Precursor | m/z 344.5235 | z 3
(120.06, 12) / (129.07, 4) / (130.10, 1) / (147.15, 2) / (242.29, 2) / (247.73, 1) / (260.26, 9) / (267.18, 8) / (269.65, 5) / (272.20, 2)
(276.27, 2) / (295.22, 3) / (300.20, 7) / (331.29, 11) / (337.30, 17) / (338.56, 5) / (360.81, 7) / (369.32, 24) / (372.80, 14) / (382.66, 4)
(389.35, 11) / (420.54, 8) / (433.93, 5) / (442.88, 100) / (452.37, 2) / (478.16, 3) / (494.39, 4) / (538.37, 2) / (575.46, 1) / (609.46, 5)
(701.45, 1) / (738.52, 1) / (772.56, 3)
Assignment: FFKDYALK 99%
PTMs: none | Formula: C52H74N10O12 | Theoretical neutral mass: 1030.5488 Da | Matched intensity: 70% | Cleavages seen: 7 of 7 | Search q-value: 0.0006 | Precursor neutral mass: 1030.549 Da | Residues whose order the peaks leave open: none
Fragment annotation: y(7)(2+) = 442.88, y(6)(2+) = 369.32, Imm-F = 120.06, y(3) = 331.29, y(2) = 260.26, a(2) = 267.18, y(7)-H2O(2+) = 433.93, y(5) = 609.46, b(4)(2+) = 269.65, y(4) = 494.39, y(1)-H2O = 129.07, b(6) = 772.56, b(2) = 295.22, y(1) = 147.15, b(4) = 538.37, y(2)-H2O = 242.29, b(5) = 701.45

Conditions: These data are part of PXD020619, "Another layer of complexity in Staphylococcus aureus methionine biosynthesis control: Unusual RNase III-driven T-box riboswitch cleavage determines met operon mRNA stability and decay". The sample originates from Staphylococcus aureus subsp. aureus str. Newman. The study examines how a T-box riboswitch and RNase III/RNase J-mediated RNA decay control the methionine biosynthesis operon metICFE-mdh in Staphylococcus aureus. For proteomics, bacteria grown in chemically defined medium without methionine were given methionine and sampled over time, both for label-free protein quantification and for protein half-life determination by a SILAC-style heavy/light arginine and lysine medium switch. Recorded for this sample: strain: Newman; material: cells; medium: chemically defined medium without methionine; treatment: methionine addition after methionine deprivation; dose: 10 mM methionine. Enzyme used for proteolysis: trypsin. Low-resolution MS/MS; allow 0.5 m/z on fragment masses.